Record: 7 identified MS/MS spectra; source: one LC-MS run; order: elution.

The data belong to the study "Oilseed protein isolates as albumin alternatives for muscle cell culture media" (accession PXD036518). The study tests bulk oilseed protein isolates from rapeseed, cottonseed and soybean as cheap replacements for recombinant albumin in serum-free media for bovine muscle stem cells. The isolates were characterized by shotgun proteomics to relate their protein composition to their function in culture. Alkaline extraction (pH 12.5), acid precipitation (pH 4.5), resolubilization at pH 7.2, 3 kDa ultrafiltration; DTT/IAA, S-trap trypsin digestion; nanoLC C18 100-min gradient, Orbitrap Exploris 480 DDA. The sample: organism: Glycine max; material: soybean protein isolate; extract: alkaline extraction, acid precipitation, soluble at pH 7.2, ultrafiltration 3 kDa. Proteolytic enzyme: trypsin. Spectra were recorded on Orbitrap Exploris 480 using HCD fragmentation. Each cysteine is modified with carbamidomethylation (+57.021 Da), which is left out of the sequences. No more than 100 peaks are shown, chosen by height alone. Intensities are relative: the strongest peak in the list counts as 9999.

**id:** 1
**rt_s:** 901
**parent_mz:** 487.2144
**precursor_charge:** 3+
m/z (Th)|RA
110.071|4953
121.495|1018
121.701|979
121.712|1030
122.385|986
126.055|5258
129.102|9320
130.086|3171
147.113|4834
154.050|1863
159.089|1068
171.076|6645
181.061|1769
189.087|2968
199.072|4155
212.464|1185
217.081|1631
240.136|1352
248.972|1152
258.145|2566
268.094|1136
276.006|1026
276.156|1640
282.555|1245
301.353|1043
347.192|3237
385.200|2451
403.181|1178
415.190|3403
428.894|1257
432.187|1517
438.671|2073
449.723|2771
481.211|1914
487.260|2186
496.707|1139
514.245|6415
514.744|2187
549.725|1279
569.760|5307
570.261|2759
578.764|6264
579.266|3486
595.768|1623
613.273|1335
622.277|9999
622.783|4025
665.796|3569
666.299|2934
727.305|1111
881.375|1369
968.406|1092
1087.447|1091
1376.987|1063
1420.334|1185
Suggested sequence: ESSEEEREHAEK - 0.99
Peak labels:
110.07 immonium H
129.10 y1-H2O
130.09 y1-NH3
147.11 y1
189.09 a2
199.07 b2-H2O
217.08 b2
258.15 y2-H2O
276.16 y2
347.19 y3
385.20 y6++
415.19 y10+++
449.72 y7++
481.21 prec-H2O+++
514.25 y8++
514.74 y8++ 13C
569.76 y9-H2O++
570.26 y9-H2O++ 13C
578.76 y9++
579.27 y9++ 13C
613.27 y10-H2O++
622.28 y10++
622.78 y10++ 13C
665.80 y11++
666.30 y11++ 13C

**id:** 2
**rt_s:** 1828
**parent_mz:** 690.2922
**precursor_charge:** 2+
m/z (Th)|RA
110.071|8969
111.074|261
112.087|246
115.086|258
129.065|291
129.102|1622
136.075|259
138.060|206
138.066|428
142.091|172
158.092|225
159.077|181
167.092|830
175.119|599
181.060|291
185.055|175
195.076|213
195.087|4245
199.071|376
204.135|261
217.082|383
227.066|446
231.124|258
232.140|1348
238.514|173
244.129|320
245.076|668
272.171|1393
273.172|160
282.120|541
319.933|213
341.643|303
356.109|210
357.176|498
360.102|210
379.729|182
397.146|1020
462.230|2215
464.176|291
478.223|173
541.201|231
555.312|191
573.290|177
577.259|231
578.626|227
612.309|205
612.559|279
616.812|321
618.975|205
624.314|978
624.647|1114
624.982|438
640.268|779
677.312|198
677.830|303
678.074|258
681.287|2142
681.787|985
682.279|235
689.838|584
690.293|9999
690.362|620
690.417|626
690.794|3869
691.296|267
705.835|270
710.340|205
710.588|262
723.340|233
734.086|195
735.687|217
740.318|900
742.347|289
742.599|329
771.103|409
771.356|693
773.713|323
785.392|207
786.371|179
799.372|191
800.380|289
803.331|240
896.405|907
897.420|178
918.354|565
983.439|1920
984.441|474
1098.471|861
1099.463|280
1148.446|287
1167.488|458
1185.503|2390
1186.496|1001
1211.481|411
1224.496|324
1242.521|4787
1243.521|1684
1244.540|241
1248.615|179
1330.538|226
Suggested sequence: HGSDSGVYDTEGR - 0.99
Peak labels:
110.07 immonium H
111.07 immonium H 13C
112.09 immonium R-NH3
136.08 immonium Y
158.09 y1-NH3
167.09 a2
175.12 y1
195.09 b2
199.07 internal DT-H2O
217.08 internal DT
232.14 y2
244.13 internal SGV
282.12 b3
397.15 b4
462.23 y4
541.20 b6
577.26 y5
640.27 b7
681.29 prec-H2O++
681.79 prec-H2O++ 13C
690.29 prec++
690.79 prec++ 13C
691.30 prec++ 13C2
740.32 y6
803.33 b8
896.41 y8
918.35 b9
983.44 y9
984.44 y9 13C
1098.47 y10
1148.45 b11
1167.49 y11-H2O
1185.50 y11
1186.50 y11 13C
1242.52 y12
1243.52 y12 13C

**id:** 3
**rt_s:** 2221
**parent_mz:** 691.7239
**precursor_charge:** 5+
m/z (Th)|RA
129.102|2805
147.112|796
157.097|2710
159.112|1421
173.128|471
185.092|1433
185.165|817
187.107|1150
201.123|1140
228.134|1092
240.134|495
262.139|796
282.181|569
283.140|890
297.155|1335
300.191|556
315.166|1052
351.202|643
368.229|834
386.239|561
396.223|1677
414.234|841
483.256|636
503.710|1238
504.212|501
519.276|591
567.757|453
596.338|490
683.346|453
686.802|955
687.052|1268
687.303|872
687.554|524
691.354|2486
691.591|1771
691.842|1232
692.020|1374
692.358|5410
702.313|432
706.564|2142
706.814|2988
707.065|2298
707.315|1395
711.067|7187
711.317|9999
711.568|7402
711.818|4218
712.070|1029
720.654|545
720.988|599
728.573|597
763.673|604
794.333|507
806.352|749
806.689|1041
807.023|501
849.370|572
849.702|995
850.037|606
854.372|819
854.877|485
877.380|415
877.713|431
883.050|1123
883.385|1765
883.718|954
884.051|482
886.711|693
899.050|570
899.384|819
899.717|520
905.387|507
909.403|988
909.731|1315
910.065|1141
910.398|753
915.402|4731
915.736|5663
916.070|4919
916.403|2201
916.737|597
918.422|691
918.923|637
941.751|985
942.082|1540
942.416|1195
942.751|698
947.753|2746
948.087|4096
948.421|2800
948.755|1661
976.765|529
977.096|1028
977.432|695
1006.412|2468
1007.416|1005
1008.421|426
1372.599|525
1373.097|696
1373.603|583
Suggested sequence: GGLSVISPPTEEQQQRPEEEEKPDCDEKDK - 0.99
Peak labels:
129.10 y1-H2O
147.11 y1
187.11 y3-NH3++
228.13 b3
262.14 y2
282.18 internal LSV-H2O
297.16 b4-H2O
300.19 internal LSV
315.17 b4
386.24 a5
396.22 b5-H2O
414.23 b5
503.71 y8++
504.21 y8++ 13C
519.28 y4
567.76 y9++
596.34 b7-H2O
720.65 y17+++
720.99 y17+++ 13C
794.33 y6
806.35 y19+++
806.69 y19+++ 13C
807.02 y19+++ 13C2
849.37 y20+++
849.70 y20+++ 13C
850.04 y20+++ 13C2
883.05 y21+++
883.39 y21+++ 13C
883.72 y21+++ 13C2
884.05 y21+++ 13C3
915.40 y22+++
915.74 y22+++ 13C
916.07 y22+++ 13C2
916.40 y22+++ 13C3
947.75 y23+++
948.09 y23+++ 13C
948.42 y23+++ 13C2
948.76 y23+++ 13C3
976.77 y24+++
977.10 y24+++ 13C
977.43 y24+++ 13C2
1006.41 y8
1007.42 y8 13C
1008.42 y8 13C2
1372.60 y22++
1373.10 y22++ 13C
1373.60 y22++ 13C2

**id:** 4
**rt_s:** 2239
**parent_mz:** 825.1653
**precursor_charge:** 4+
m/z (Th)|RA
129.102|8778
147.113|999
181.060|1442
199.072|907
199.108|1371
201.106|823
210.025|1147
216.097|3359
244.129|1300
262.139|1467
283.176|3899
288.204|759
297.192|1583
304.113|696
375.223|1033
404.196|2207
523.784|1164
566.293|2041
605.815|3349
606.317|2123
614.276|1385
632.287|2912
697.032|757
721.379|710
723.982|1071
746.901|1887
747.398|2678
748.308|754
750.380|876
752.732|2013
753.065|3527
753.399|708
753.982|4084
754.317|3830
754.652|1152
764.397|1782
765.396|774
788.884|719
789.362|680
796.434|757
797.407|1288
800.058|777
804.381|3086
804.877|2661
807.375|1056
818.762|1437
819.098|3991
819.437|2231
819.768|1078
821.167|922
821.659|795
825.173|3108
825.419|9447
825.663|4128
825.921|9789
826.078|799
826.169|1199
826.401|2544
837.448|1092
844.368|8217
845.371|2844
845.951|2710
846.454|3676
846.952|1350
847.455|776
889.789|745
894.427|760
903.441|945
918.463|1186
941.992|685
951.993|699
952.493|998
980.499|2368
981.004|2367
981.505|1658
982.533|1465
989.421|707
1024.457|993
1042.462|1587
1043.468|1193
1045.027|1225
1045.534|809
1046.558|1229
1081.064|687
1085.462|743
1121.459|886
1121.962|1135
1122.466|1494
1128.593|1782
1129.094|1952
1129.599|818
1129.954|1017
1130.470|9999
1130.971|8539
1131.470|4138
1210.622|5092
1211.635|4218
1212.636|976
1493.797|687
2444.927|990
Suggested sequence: [Acetyl]-ASTDKSPDPTPAKGPDPTPGKPMSVGQHVIDK - 0.99
Peak labels:
129.10 y1-H2O
147.11 y1
244.13 y2-H2O
262.14 y2
283.18 internal KGP
297.19 internal PAK
304.11 internal STD
375.22 y3
566.29 internal PAKGPD
605.82 y11++
606.32 y11++ 13C
614.28 b6-H2O
632.29 b6
746.90 y14++
747.40 y14++ 13C
752.73 y22+++
753.07 y22+++ 13C
753.40 y22+++ 13C2
796.43 y7
804.38 b16++
804.88 b16++ 13C
818.76 y24+++
819.10 y24+++ 13C
819.44 y24+++ 13C2
819.77 y24+++ 13C3
844.37 b8
845.37 b8 13C
845.95 y16++
846.45 y16++ 13C
846.95 y16++ 13C2
847.46 y16++ 13C3
894.43 b18-H2O++
918.46 y27+++
951.99 y18++
952.49 y18++ 13C
980.50 y19++
981.00 y19++ 13C
981.51 y19++ 13C2
982.53 y9
1024.46 b10-H2O
1042.46 b10
1043.47 b10 13C
1128.59 y22++
1129.09 y22++ 13C
1129.60 y22++ 13C2
1210.62 y11
1211.64 y11 13C
1212.64 y11 13C2

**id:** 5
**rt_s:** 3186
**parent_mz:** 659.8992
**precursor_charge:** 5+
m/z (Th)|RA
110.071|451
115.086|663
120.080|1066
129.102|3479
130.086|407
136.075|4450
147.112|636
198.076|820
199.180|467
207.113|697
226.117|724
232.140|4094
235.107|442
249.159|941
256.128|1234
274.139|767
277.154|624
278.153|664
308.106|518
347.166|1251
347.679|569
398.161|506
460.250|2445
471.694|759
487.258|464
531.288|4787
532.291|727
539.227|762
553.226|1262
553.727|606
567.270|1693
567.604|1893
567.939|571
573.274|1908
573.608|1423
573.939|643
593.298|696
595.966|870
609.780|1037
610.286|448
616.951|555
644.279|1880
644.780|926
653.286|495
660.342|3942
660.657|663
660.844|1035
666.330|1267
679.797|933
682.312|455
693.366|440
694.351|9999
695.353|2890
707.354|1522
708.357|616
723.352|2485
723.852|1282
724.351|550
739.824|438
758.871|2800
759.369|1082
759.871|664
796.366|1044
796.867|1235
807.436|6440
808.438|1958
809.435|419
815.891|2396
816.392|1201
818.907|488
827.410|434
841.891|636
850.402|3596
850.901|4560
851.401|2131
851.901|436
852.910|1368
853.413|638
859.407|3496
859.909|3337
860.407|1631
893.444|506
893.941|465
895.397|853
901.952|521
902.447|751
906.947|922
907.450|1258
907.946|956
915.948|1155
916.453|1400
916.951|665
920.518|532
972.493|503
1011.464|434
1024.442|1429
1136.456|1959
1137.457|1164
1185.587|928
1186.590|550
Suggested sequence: HQNDHYFYLSAAPQCFMPDYHLDNAIK - 0.85 / none of these - 0.15
Peak labels:
110.07 immonium H
120.08 immonium F
129.10 y1-H2O
130.09 y1-NH3
136.08 immonium Y
147.11 y1
398.16 b6++
471.69 b7++
487.26 y8++
553.23 b8++
553.73 b8++ 13C
593.30 y10++
616.95 y15+++
644.28 b10-H2O++
644.78 b10-H2O++ 13C
653.29 b10++
679.80 b11-H2O++
723.35 y12-H2O++
723.85 y12-H2O++ 13C
724.35 y12-H2O++ 13C2
1185.59 y10
1186.59 y10 13C

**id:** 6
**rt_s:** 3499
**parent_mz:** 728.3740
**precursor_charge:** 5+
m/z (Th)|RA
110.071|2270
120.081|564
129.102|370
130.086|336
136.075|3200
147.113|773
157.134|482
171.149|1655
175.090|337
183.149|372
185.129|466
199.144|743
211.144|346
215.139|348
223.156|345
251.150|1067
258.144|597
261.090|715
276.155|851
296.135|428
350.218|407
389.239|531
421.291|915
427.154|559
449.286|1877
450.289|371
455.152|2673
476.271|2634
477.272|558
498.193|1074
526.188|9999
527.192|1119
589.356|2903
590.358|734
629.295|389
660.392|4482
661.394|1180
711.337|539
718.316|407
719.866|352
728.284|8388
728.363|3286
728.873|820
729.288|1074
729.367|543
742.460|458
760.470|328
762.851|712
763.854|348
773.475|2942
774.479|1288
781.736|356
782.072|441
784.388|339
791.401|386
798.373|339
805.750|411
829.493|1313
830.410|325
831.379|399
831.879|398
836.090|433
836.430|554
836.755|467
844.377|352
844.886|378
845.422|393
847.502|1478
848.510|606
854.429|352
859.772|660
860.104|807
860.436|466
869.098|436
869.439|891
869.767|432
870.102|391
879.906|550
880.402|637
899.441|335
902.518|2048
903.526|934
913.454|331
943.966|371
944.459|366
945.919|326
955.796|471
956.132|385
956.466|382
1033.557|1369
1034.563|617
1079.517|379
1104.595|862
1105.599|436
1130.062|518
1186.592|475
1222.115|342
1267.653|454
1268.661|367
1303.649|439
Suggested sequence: VVLHPITSPPSEFEHSEKGDALYAMELALSLEK - 0.99
Peak labels:
110.07 immonium H
120.08 immonium F
129.10 y1-H2O
130.09 y1-NH3
136.08 immonium Y
147.11 y1
157.13 internal AL-CO
171.15 a2
183.15 internal PI-CO
185.13 internal AL
199.14 b2
211.14 internal PI
215.14 internal IT
223.16 internal LH-CO
251.15 internal LH
258.14 y2-H2O
261.09 internal ME
276.16 y2
350.22 internal VLH
389.24 y3
421.29 a4
449.29 b4
450.29 b4 13C
476.27 y4
477.27 y4 13C
589.36 y5
590.36 y5 13C
660.39 y6
661.39 y6 13C
742.46 b7-H2O
760.47 b7
773.48 y7
774.48 y7 13C
829.49 b8-H2O
845.42 b23+++
847.50 b8
848.51 b8 13C
869.10 b24+++
869.44 b24+++ 13C
869.77 b24+++ 13C2
870.10 b24+++ 13C3
902.52 y8
903.53 y8 13C
943.97 b17++
955.80 b26+++
956.13 b26+++ 13C
956.47 b26+++ 13C2
1033.56 y9
1034.56 y9 13C
1104.60 y10
1105.60 y10 13C
1267.65 y11
1268.66 y11 13C

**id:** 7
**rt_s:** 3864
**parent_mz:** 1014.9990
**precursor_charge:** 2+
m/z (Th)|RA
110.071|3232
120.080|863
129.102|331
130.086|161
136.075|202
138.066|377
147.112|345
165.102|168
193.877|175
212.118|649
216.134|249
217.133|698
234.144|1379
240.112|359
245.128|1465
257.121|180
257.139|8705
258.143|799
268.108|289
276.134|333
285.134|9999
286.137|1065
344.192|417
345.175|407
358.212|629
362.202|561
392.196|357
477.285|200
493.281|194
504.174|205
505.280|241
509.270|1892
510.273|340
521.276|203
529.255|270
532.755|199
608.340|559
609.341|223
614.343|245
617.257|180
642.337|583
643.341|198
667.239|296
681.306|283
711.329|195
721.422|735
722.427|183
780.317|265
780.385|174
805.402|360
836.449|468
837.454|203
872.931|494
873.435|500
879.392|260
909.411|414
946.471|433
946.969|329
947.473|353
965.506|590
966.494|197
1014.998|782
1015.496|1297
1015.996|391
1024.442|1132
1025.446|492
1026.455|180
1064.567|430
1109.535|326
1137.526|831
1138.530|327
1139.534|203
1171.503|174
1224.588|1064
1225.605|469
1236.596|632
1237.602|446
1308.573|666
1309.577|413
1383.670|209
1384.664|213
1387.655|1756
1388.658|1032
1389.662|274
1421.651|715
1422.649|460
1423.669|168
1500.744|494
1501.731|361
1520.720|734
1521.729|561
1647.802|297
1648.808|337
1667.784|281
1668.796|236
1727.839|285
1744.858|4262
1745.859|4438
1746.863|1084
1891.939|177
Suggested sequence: HFPFIYCVEDLVFQSK - 0.99
Peak labels:
110.07 immonium H
120.08 immonium F
129.10 y1-H2O
130.09 y1-NH3
136.08 immonium Y
147.11 y1
216.13 y2-H2O
217.13 internal FP-CO
234.14 y2
245.13 internal FP
257.14 a2
258.14 a2 13C
276.13 internal FQ
285.13 b2
286.14 b2 13C
344.19 y3-H2O
345.18 y3-NH3
358.21 internal PFI
362.20 y3
392.20 internal FPF
504.17 internal CVED
505.28 internal FPFI
509.27 y4
510.27 y4 13C
521.28 internal PFIY
529.26 b4
532.76 b8++
608.34 y5
609.34 y5 13C
614.34 a5
642.34 b5
643.34 b5 13C
681.31 internal PFIYC
711.33 b11++
721.42 y6
722.43 y6 13C
805.40 b6
836.45 y7
837.45 y7 13C
872.93 y14++
873.44 y14++ 13C
946.47 y15++
946.97 y15++ 13C
947.47 y15++ 13C2
1015.00 prec++
1015.50 prec++ 13C
1016.00 prec++ 13C2
1064.57 y9
1224.59 y10
1308.57 b10
1309.58 b10 13C
1387.66 y11
1388.66 y11 13C
1389.66 y11 13C2
1421.65 b11
1422.65 b11 13C
1500.74 y12
1520.72 b12
1521.73 b12 13C
1647.80 y13
1648.81 y13 13C
1667.78 b13
1668.80 b13 13C
1727.84 y14-NH3
1744.86 y14
1745.86 y14 13C
1746.86 y14 13C2
1891.94 y15